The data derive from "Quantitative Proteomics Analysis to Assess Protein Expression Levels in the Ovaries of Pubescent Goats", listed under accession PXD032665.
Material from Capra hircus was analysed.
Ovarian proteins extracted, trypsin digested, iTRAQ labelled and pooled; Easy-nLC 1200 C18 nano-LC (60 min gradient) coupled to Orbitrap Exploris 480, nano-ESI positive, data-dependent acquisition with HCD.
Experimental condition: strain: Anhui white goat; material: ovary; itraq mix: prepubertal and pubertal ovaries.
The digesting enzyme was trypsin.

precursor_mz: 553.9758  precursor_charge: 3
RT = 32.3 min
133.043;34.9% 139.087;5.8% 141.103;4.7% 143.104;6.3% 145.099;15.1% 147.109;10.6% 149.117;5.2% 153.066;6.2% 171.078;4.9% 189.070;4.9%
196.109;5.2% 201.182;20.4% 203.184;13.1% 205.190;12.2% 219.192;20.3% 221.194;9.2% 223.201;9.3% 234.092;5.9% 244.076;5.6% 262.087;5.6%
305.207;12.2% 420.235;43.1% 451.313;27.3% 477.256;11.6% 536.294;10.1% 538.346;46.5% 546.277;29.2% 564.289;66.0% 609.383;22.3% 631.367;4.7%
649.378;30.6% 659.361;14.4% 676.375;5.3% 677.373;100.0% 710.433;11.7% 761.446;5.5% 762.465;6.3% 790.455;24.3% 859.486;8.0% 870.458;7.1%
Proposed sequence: [iTRAQ8plex]-N[Deamidated]GSLIC[Carbamidomethyl]TASK[iTRAQ8plex]
Match confidence: 99%
Next best: none in contention
Elemental formula: C56[13C]14H122N18[15N]2O23S; Matched intensity: 72%; Order taken from the database: none
Ion assignments: y1 +K[iTRAQ8plex] 451.313, y2 +S 538.346, y3 +A 609.383, y4 +T 710.433, y5 +C[Carbamidomethyl] 870.458, b1 +[iTRAQ8plex]-N[Deamidated] 420.235, b2 +G 477.256, b3 +S 564.289, b4 +L 677.373, b5 +I 790.455, b3-H2O 546.277, b4-H2O 659.361, a3 536.294, a4 649.378, a5 762.465, C(cam) immonium 133.043, whole tag 305.207